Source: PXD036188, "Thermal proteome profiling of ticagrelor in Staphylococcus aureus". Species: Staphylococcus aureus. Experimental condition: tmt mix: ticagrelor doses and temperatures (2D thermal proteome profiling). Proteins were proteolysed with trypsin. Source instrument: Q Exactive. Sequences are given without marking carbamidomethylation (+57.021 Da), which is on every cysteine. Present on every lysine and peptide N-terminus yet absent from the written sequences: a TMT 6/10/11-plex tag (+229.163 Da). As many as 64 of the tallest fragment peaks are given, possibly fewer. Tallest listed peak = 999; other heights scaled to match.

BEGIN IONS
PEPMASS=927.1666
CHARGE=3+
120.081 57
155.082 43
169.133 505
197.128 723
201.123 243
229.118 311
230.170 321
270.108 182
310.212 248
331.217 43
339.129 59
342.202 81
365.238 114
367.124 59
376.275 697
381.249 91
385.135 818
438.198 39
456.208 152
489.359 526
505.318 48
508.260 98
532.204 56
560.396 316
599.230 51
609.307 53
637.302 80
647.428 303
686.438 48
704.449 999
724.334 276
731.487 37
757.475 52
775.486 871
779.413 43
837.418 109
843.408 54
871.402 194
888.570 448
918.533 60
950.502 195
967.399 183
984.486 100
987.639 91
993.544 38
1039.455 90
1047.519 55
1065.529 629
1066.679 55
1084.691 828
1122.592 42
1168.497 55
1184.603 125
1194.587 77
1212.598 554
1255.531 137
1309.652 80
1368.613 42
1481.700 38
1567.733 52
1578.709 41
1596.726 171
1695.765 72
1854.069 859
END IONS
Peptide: DLLSEYDFPGDDVPVIAGSALK
Probability: 99%
Molecular formula: C121[13C]8H201N25[15N]2O40 | Theoretical neutral mass: 2778.4733 Da | Mass error: +1.7 ppm | Backbone bonds with an ion: 15 of 21 | Order taken from the database: D1-Y6, G10-D11
Fragment matches: y1 at 376.275 | y2 at 489.359 | y3 at 560.396 | y4 at 647.428 | y5 at 704.449 | y6 at 775.486 | y7 at 888.570 | y8 at 987.639 | y9 at 1084.691 | b6 at 950.502 | b7 at 1065.529 | b8 at 1212.598 | b9 at 1309.652 | b11 at 1481.700 | b12 at 1596.726 | y5-18 at 686.438 | y6-18 at 757.475 | y9-18 at 1066.679 | b7-18 at 1047.519 | b8-18 at 1194.587 | b12-18 at 1578.709 | a8 at 1184.603 | internal PG at 155.082 | internal VP-28 at 169.133 | internal VP at 197.128 | internal LS at 201.123 | internal PGD at 270.108 | internal PVI at 310.212 | internal PVIA at 381.249 | internal PGDD at 385.135 | Imm-F at 120.081 | tag ion at 230.170